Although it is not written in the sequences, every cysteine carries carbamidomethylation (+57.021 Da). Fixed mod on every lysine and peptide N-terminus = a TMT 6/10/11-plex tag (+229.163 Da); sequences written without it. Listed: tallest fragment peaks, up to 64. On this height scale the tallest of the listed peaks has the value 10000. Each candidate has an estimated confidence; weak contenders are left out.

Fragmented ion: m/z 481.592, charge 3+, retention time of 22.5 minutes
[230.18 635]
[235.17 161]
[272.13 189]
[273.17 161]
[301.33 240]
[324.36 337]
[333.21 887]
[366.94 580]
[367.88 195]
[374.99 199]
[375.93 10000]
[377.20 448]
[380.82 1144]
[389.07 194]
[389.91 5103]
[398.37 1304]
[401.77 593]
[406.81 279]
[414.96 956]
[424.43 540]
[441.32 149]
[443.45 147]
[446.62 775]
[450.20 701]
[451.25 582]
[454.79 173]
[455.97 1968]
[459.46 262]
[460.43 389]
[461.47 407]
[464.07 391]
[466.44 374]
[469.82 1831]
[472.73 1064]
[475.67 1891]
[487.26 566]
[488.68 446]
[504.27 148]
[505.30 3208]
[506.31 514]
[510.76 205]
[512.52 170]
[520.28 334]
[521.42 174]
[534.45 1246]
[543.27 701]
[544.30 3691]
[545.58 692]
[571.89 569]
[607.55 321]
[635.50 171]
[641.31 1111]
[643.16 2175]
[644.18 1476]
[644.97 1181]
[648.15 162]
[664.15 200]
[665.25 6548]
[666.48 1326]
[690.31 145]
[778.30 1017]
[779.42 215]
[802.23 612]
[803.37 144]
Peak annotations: {"b1": 301.33, "y3++": 333.21, "y1": 375.93, "b5-H2O++": 380.82, "b5++": 389.91, "y4++": 401.77, "y5++": 450.20, "b6++ or y6-H2O++": 469.82, "parent-H2O+++": 475.67, "y2": 505.30, "y2 isotope": 506.31, "b7++": 534.45, "b3": 544.30, "y7++": 571.89, "b4": 641.31, "y3": 665.25, "b5": 778.30, "b5 isotope": 779.42, "y4": 802.23, "y4 isotope": 803.37}
Likeliest peptide: AWGPHCEK (prob. 99%)
Molecular formula: C59[13C]8H101N15[15N]2O16S | Matched intensity: 64% | Bonds covered: 6 of 7 | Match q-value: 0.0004 | Protein match: Latent-transforming growth factor beta-binding protein 1 (LTBP1, Q14766) | Organism: Homo sapiens | Neutral mass: 1441.754 Da | Order taken from the database: W2-G3

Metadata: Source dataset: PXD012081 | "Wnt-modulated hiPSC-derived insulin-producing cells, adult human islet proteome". The sample is from Homo sapiens. Conditions of this sample: run type: fraction series; material: hiPSC-derived pancreatic endocrine cells and adult pancreatic islets (mixed in TMT pool); extract: basic pH reversed-phase peptide fraction. The proteins had been digested by trypsin. Note that the data were acquired on Orbitrap Fusion with CID fragmentation. Low-resolution MS/MS; allow 0.5 m/z on fragment masses.